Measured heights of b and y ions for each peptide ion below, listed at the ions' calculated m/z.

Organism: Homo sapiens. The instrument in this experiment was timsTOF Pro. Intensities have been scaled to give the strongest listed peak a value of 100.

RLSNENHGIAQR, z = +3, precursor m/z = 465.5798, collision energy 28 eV
    341.193   69 y_6^2+
    374.215   50 y_3
    426.210   100 b_7^2+
    471.267   38 b_4
    487.299   24 y_4
    544.320   83 y_5
    600.310   57 b_5
    681.379   19 y_6
    714.353   54 b_6

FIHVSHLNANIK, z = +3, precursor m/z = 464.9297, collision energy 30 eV
    361.193   96 b_6^2+
    374.240   78 y_3
    398.219   74 b_3
    417.735   47 b_7^2+
    445.277   100 y_4
    448.751   61 y_8^2+
    498.285   63 y_9^2+
    510.275   53 b_9^2+
    559.320   99 y_5
    566.815   49 y_10^2+
    567.296   34 b_10^2+
    584.319   61 b_5
    672.404   50 y_6
    721.378   47 b_6
    896.495   77 y_8
    995.563   55 y_9
    1133.585   19 b_10

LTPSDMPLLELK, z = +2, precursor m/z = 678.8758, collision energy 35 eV
    260.197   100 y_2
    502.324   85 y_4
    712.460   70 y_6
    958.528   52 y_8
    1045.560   73 y_9
    1142.613   9 y_10

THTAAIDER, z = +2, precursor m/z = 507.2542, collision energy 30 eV
    239.114   69 b_2
    304.162   42 y_2
    340.162   65 b_3
    532.273   42 y_4
    595.320   48 b_6
    603.310   62 y_5
    674.347   63 y_6
    710.347   32 b_7
    775.394   100 y_7
    839.389   43 b_8

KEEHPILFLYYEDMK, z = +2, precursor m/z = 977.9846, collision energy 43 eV
    278.153   95 y_2
    387.187   52 b_3
    522.223   9 y_4
    524.246   19 b_4
    621.299   85 b_5
    685.286   100 y_5
    847.467   62 b_7
    848.349   40 y_6
    1107.620   55 b_9
    1108.502   60 y_8
    1221.586   94 y_9

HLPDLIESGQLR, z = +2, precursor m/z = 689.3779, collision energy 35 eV
    251.150   58 b_2
    689.358   68 y_6
    689.398   74 b_6
    905.473   59 b_8
    915.526   40 y_8
    1030.553   31 y_9
    1127.605   100 y_10
    1240.690   16 y_11

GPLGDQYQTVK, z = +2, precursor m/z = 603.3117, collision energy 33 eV
    246.181   100 y_2
    325.187   55 b_4
    347.229   55 y_3
    568.273   36 b_6
    638.351   35 y_5
    731.336   34 b_7
    766.409   66 y_6
    881.436   36 y_7
    938.458   64 y_8
    1051.542   36 y_9

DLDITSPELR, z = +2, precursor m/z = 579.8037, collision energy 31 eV
    344.145   100 b_3
    514.298   66 y_4
    601.330   42 y_5
    702.378   68 y_6
    815.462   30 y_7
    930.489   50 y_8

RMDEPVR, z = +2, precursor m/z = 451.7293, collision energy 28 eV
    371.240   89 y_3
    403.176   100 b_3
    500.283   58 y_4
    532.218   100 b_4
    615.310   72 y_5
    728.340   82 b_6
    746.350   68 y_6